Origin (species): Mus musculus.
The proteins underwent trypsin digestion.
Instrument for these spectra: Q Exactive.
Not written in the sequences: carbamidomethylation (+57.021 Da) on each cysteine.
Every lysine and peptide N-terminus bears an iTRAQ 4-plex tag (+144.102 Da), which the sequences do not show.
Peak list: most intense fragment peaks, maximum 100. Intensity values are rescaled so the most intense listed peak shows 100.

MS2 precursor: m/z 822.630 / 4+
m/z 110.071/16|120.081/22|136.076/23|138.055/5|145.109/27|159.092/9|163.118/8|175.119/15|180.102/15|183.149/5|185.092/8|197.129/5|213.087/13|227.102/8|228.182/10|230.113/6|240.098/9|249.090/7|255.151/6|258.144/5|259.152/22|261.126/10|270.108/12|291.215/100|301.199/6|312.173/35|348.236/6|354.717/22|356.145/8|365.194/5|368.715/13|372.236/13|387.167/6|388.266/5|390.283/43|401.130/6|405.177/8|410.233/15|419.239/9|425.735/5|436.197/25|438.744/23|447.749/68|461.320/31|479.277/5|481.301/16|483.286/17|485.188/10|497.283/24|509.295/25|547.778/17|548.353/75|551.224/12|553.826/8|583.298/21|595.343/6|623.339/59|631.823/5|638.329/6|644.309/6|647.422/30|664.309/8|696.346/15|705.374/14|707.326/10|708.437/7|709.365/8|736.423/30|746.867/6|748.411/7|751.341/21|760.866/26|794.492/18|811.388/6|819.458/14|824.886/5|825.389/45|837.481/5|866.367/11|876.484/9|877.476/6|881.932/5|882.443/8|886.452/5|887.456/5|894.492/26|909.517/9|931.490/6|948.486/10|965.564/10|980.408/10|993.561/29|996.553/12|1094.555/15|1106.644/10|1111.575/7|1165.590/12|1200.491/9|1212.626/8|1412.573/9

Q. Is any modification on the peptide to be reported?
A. No, nothing to report.

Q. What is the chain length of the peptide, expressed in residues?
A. Peptide length = 25 residues.

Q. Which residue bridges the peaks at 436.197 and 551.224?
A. The separation is 115.027, consistent with aspartate (D) at residue mass 115.027.

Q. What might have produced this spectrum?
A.
#1 NWFDKDAPEEEIIPDGYNDSLDTCR (99%)

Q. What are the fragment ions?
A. 120.081: immonium F | 136.076: immonium Y | 145.109: whole tag | 159.092: immonium W | 175.119: y1 | 259.152: b1 | 270.108: internal PDG | 356.145: internal PEE | 436.197: y3 | 485.188: internal PEEE | 547.778: b6²⁺ | 551.224: y4 | 583.298: b7²⁺ | 631.823: b8²⁺ | 664.309: y5 | 696.346: b9²⁺ | 707.326: b4 | 751.341: y6 | 760.866: b10²⁺ | 825.389: b11²⁺ | 866.367: y7 | 881.932: b12²⁺ | 980.408: y8 | 1094.555: b6 | 1165.590: b7 | 1200.491: y10 | 1412.573: y12